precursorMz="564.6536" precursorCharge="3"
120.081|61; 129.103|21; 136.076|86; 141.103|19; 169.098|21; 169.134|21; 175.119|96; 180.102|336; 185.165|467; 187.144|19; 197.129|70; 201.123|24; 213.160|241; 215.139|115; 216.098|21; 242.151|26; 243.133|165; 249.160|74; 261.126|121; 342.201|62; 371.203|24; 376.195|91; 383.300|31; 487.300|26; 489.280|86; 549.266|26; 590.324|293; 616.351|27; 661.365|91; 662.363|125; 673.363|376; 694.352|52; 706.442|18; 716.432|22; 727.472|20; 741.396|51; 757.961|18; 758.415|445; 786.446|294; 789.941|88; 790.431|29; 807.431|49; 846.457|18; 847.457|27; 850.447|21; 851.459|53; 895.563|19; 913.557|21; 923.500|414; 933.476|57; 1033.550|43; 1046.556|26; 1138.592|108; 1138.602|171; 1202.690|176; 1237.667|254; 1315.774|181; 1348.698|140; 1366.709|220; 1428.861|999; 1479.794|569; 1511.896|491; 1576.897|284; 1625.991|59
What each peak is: 175.119 is y_1, 487.300 is y_4, 673.363 is y_6, 786.446 is y_7, 923.500 is y_8, 1138.592 is y_10, 1237.667 is y_11, 1366.709 is y_12, 1479.794 is y_13, 789.941 is y_14^2, 213.160 is b_2, 1033.550 is y_9-H2O, 1348.698 is y_12-H2O, 185.165 is a_2, 342.201 is int(VLE)
Potential peptides:
- LVLEVSQHLGENVVR | 99%
Mods: none | Elemental formula: C74H126N22O23 | Calculated monoisotopic mass: 1690.9366 Da | Precursor error: +1.4 ppm | Protein: ATP synthase subunit beta (SMACR_04164, A0A8S8ZKG8) | Order not shown by the fragments: S6-Q7, G10-E11, N12-V14

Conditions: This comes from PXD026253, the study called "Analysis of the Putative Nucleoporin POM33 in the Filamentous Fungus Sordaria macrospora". Organism(s): Sordaria macrospora. Sample details: material: mycelium; medium: biomalt maize medium (BMM), liquid; time: 3 days growth; extract: anti-TagRFP-T pulldown, in-gel tryptic digest. Digestion enzyme: trypsin. Acquired on Q Exactive HF. These are deconvoluted peaks, so an ion of higher charge, the precursor included, can appear at its 1+ m/z.